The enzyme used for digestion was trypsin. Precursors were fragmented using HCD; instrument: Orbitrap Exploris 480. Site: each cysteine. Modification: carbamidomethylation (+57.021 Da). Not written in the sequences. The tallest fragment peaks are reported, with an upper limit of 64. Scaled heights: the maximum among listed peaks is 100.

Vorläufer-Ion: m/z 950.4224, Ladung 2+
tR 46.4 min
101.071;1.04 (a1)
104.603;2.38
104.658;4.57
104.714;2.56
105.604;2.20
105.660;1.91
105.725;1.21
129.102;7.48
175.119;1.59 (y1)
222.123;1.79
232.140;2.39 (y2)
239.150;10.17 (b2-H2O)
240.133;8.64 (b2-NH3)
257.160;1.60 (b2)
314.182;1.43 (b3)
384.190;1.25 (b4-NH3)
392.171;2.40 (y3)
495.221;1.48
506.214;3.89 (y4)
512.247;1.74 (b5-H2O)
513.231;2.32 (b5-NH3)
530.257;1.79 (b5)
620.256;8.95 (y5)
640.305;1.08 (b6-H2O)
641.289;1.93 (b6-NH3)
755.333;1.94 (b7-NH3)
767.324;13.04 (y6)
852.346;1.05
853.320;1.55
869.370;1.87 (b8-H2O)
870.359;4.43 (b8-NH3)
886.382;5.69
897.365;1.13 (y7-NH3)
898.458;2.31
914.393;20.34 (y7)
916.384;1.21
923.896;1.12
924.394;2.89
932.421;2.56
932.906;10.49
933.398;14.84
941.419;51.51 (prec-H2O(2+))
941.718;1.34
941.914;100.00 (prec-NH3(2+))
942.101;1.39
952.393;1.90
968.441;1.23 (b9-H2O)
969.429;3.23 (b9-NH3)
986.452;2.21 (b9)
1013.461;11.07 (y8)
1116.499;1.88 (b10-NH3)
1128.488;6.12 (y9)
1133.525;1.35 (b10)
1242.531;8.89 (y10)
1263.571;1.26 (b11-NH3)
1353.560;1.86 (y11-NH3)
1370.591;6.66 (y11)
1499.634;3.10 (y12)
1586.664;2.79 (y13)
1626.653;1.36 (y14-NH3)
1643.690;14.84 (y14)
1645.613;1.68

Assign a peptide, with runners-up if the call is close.
QKGSEQNDVFFNNCGR (secure)

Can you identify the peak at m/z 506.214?
m/z 506.214 is labelled y4, which refers to the last 4 residues (NCGR), charge 1+.

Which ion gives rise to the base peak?
The ion observed at m/z 941.914 is prec-NH3(2+). It represents the whole peptide after loss of ammonia.

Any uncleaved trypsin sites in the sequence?
Missed cleavages: 1; C-terminal to K2.

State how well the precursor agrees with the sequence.
The mass error is -1.4 ppm, as the calculated m/z is 950.4238.